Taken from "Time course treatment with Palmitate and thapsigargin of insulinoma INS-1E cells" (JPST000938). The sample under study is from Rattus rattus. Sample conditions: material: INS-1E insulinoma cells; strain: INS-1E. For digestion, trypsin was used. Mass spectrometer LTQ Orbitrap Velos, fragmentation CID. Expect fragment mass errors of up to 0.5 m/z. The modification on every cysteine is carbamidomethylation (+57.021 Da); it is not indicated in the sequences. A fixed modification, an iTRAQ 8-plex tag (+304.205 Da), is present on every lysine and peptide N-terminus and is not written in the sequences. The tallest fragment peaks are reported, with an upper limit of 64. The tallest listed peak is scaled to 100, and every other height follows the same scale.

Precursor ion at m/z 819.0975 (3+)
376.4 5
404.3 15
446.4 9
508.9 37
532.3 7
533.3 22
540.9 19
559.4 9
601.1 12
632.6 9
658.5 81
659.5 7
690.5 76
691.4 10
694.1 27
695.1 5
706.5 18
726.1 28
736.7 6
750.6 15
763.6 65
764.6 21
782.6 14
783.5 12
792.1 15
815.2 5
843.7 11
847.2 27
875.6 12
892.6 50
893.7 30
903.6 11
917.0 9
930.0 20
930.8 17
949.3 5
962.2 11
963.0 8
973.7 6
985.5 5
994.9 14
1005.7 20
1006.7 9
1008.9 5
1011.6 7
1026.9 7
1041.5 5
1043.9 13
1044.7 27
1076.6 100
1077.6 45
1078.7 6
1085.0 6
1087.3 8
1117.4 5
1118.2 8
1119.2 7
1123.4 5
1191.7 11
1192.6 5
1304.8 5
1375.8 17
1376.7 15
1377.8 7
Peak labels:
m/z 446.4: y4
m/z 559.4: y5 +L
m/z 706.5: y6 +F
m/z 763.6: y7 +G
m/z 892.6: y8 +E
m/z 1076.6: y10 +AL
m/z 1191.7: y11 +D
m/z 1304.8: y12 +L
m/z 1375.8: y13 +A
m/z 962.2: y17^2+
m/z 404.3: b1 +V
m/z 533.3: b2 +E
m/z 540.9: b6^2+
m/z 690.5: b9^2+ +ALD
m/z 726.1: b10^2+ +A
m/z 782.6: b11^2+ +L
m/z 847.2: b12^2+ +E
m/z 875.6: b13^2+ +G
m/z 949.3: b14^2+ +F
m/z 376.4: a1
m/z 1005.7: y9 or b15^2+
m/z 764.6: y7 13C
m/z 893.7: y8 13C
m/z 1077.6: y10 13C
m/z 1192.6: y11 13C
m/z 1376.7: y13 13C
Top candidate: VEM(ox)REDALDALEGFLASLR (very high, 99%)
Mods: oxidation on M3
Chemical formula: C99[13C]7H175N28[15N]O35S
Theoretical neutral mass: 2454.2731 Da
Explained intensity: 58%
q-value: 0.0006
Residues whose order the peaks leave open: M3-D6, A16-R19